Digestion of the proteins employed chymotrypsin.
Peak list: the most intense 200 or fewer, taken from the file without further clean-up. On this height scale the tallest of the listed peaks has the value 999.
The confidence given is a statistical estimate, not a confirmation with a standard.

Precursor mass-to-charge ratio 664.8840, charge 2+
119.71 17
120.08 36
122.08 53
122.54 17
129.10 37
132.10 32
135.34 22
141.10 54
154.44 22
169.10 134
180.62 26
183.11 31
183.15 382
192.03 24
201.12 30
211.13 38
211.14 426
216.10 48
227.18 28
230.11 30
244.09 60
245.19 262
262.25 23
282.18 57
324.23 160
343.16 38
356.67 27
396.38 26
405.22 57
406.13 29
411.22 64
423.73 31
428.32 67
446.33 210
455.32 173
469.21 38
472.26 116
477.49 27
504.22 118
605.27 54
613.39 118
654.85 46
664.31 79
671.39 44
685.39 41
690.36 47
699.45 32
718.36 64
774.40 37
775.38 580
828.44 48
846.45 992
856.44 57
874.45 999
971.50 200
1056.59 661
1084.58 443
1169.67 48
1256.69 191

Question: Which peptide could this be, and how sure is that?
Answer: RMTDTIGVPILL
Estimated confidence: near certain, 99%
Lower-ranked matches: nothing close

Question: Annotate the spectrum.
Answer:
132.10 y1
227.18 y2-H2O
245.19 y2
324.23 int PIL
455.32 y4
504.22 b4
605.27 b5
690.36 a6
718.36 b6
775.38 b7
846.45 a8
856.44 b8-H2O
874.45 b8
971.50 b9
1056.59 a10
1084.58 b10